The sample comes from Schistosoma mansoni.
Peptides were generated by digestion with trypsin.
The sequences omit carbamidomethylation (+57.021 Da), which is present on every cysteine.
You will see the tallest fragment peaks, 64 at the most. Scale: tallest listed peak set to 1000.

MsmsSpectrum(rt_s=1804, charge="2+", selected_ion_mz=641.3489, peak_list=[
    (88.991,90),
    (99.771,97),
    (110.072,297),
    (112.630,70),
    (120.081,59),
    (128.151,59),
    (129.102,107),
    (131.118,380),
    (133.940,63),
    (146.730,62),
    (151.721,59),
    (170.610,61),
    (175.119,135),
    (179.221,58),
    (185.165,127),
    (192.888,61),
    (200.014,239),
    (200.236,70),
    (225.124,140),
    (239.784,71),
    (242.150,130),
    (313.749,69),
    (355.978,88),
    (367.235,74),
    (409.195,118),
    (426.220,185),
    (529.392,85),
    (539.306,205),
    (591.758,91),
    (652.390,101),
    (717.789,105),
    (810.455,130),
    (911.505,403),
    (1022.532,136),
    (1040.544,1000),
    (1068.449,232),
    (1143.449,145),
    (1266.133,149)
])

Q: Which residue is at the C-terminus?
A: It is arginine (R).

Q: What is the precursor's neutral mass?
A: Multiplying (m/z − 1.00728) by 2 gives a neutral mass of 1280.683 Da.

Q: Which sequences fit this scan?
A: LQETASILHNR - 0.99

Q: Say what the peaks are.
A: imm(H) (110.072); y1 (175.119); b2-17 (225.124); b2 (242.150); y3-17 (409.195); y3 (426.220); y4 (539.306); y5 (652.390); y7 (810.455); y8 (911.505); y9-18 (1022.532); y9 (1040.544)

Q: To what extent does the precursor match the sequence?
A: Taking 641.3491 as the calculated m/z, the error equals -0.4 ppm.